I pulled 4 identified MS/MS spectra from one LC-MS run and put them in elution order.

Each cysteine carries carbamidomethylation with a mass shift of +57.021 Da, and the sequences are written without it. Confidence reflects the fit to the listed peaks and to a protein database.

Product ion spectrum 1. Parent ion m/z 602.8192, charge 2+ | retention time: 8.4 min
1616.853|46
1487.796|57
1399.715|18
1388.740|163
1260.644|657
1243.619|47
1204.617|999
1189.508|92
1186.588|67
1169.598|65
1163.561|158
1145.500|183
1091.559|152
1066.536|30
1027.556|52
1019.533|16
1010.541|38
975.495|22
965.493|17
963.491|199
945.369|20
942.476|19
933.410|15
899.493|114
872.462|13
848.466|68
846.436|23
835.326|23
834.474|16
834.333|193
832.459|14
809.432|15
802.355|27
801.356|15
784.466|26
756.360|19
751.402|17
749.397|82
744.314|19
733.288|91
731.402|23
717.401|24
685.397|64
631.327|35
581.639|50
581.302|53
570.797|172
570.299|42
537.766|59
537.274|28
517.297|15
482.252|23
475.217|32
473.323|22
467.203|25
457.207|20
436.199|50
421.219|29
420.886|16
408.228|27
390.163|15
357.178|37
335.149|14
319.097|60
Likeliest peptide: IQDVM[Oxidation]EGLRK
Posterior probability: 0.90
Formula: C50H89N15O17S
Calculated mass: 1203.6282 Da
Protein match: Pleckstrin homology domain-containing family A member 6 (Plekha6, Q7TQG1)
Matched peaks: b3 = 357.18, y4 = 473.32, y8^2 = 482.25, y9-H2O^2 = 537.27, y9-NH3^2 = 537.77, y6-CH4SO = 685.40, y6 = 749.40, y7-CH4SO = 784.47, y7 = 848.47, y8-CH4SO = 899.49, y8 = 963.49, y9-CH4SO = 1027.56, y9 = 1091.56

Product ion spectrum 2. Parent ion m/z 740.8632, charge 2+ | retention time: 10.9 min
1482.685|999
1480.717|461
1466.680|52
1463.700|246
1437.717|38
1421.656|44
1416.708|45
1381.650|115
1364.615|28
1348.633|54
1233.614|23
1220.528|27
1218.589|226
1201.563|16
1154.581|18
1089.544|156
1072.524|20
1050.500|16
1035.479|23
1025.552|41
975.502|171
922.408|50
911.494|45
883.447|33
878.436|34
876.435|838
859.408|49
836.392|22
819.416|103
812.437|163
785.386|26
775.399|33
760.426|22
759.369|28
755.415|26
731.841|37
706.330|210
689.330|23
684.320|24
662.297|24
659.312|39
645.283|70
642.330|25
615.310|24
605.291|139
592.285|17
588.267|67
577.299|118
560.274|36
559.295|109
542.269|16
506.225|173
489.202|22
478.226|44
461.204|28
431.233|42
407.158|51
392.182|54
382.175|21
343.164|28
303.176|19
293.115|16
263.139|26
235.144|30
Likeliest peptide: VYENVGLM[Oxidation]QQQR
Posterior probability: 0.99
Formula: C62H101N19O21S
Calculated mass: 1479.7140 Da
Protein match: Tyrosine-protein phosphatase non-receptor type 11 (Ptpn11, P35235)
Matched peaks: a2 = 235.14, b2 = 263.14, YE internal = 293.12, y2 = 303.18, ENV internal = 343.16, b3 = 392.18, YEN internal = 407.16, y3 = 431.23, a4 = 478.23, b4-NH3 = 489.20, b4 = 506.23, y4-NH3 = 542.27, y4 = 559.30, a5 = 577.30, b5-NH3 = 588.27, b5 = 605.29, y5-CH4SO = 642.33, b6-NH3 = 645.28, y5 = 706.33, y6-CH4SO = 755.42, b7 = 775.40, y7-CH4SO = 812.44, y6 = 819.42, y7-NH3 = 859.41, y7 = 876.44, y8 = 975.50, y9-CH4SO = 1025.55, b9 = 1050.50, y9-NH3 = 1072.52, y9 = 1089.54, y10-NH3 = 1201.56, y10 = 1218.59, y11-NH3 = 1364.62, y11 = 1381.65, precursor = 1480.72

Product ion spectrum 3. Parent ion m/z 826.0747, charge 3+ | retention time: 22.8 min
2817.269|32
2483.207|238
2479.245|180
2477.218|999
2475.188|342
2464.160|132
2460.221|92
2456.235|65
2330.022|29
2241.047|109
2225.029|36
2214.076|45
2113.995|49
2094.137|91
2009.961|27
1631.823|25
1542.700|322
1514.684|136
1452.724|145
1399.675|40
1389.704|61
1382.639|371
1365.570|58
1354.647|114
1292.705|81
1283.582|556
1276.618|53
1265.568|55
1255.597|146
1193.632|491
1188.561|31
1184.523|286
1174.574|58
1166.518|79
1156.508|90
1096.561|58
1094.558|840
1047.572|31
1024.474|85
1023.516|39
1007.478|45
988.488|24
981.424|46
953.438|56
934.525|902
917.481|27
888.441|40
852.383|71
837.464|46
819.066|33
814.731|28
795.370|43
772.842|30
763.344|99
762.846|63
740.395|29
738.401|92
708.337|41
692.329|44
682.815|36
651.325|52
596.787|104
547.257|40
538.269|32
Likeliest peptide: VKEM[Oxidation]FGSGTACVVCPVSDILYK
Posterior probability: 0.99
Formula: C108H174N26O34S3
Calculated mass: 2475.1848 Da
Protein match: Branched-chain-amino-acid aminotransferase, cytosolic (Bcat1, P24288)
Matched peaks: b5 = 651.33, b13-H2O^2 = 682.82, b6 = 708.34, y6 = 738.40, b14-H2O^2 = 762.85, b14-H2O^2+i = 763.34, b7 = 795.37, y7 = 837.46, b8 = 852.38, y8-NH3 = 917.48, y8 = 934.53, b9 = 953.44, b10 = 1024.47, y9 = 1094.56, a11 = 1156.51, b11-H2O = 1166.52, b11 = 1184.52, y10 = 1193.63, b12-H2O = 1265.57, b12 = 1283.58, y11 = 1292.71, a13 = 1354.65, b13 = 1382.64, y12 = 1452.72, a14 = 1514.68, b14 = 1542.70

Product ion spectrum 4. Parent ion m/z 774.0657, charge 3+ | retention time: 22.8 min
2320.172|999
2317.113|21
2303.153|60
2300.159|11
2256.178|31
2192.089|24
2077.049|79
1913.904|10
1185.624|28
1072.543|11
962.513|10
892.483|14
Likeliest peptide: KDPEM[Oxidation]VKDIINEEEVQFLK
Posterior probability: 0.90
Formula: C102H166N24O35S
Calculated mass: 2319.1668 Da
Protein match: Alanine--tRNA ligase, cytoplasmic (Aars1, Q8BGQ7)
Matched peaks: y7 = 892.48, b9 = 1072.54, b10 = 1185.62, b16 = 1913.90, y17 = 2077.05, y18 = 2192.09, precursor = 2320.17

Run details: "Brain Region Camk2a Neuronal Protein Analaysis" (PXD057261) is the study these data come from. This sample is of Mus musculus origin. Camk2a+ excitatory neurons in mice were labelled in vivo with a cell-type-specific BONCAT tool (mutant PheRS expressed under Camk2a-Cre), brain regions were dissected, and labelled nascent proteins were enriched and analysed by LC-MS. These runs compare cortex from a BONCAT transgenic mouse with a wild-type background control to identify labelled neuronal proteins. Recorded for this sample: extract: BONCAT-labelled protein enrichment (DBCO beads). Protein digestion was performed with trypsin. The data come from timsTOF Pro.